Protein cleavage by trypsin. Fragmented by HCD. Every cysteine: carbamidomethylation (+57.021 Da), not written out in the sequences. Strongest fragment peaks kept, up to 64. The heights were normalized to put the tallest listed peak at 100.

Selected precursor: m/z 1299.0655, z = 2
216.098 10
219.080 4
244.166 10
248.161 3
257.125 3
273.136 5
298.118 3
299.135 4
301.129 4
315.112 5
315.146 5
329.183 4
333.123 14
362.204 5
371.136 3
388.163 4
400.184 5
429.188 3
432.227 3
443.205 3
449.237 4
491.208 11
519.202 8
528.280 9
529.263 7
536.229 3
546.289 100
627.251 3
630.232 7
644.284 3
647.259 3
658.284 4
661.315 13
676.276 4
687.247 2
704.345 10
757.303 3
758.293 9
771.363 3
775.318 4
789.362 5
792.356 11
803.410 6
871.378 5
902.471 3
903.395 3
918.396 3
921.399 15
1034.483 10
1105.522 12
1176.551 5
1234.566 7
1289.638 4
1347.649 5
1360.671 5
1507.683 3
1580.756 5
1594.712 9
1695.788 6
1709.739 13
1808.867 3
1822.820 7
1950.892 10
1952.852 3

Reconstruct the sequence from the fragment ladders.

With a charge of 2+, the precursor at m/z 1299.0655 amounts to 2596.116 Da as a neutral molecule.

The y series goes from the C-terminus, and its starting value is water plus a proton (19.018):
y2 248.161: +229.143 = a gap consistent with K + T
y3 362.204: +114.043 = N
y4 449.237: +87.033 = S
y5 546.289: +97.052 = P
y6 661.315: +115.026 = D
y7 792.356: +131.041 = M
y8 921.399: +129.043 = E
y9 1034.483: +113.084 = L/I
y10 1105.522: +71.039 = A
y11 1234.566: +129.044 = E
y12 1347.649: +113.083 = L/I
y13 1507.683: +160.034 = C(+57.02)
y14 1594.712: +87.029 = S
y15 1709.739: +115.027 = D
y16 1822.820: +113.081 = L/I
y 1950.892: +128.072 = a gap consistent with Q, or A + G
Subtracting the last y ion from MH+: 646.23 = a stretch that the mass alone does not identify

From the N-terminus, the b series, with one proton (1.007) as its origin:
b2 219.080: +218.073 = a gap consistent with A + M(+15.99), or M + S
b3 333.123: +114.043 = N
b4 519.202: +186.079 = W
b5 647.259: +128.057 = Q
b 775.318: +128.059 = a gap consistent with Q, or A + G

Partial sequence: [gap 218.073]NWQ[gap 128.059]LDSCLEALEMDPSN[gap 229.143]. Any L could be I.

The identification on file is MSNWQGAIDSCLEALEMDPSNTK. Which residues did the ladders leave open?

218.073 = MS (calculated 218.073)
128.059 = GA (calculated 128.059)
229.143 = TK (calculated 229.143)
Peptide mass: 2596.124 Da (calculated).

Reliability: firm, 99%
What each peak is: 248.16 [y2]; 362.20 [y3]; 449.24 [y4]; 546.29 [y5]; 661.32 [y6]; 792.36 [y7]; 921.40 [y8]; 1034.48 [y9]; 1105.52 [y10]; 1234.57 [y11]; 1347.65 [y12]; 1507.68 [y13]; 1594.71 [y14]; 1709.74 [y15]; 1822.82 [y16]; 1950.89 [y18]; 219.08 [b2]; 333.12 [b3]; 519.20 [b4]; 647.26 [b5]; 775.32 [b7]; 528.28 [y5-H2O]; 529.26 [y5-NH3]; 644.28 [y6-NH3]; 903.40 [y8-H2O]; 315.11 [b3-H2O]; 630.23 [b5-NH3]; 757.30 [b7-H2O]; 758.29 [b7-NH3]; 871.38 [b8-NH3]; 491.21 [a4]; 216.10 [int(NT)]; 257.13 [int(QGA)]; 273.14 [int(NW-CO)]; 299.14 [int(PSN)]; 301.13 [int(NW)]; 315.15 [int(WQ)]; 388.16 [int(SNW)]; 400.18 [int(PSNT)]; 429.19 [int(NWQ)]; 443.21 [int(WQGA)]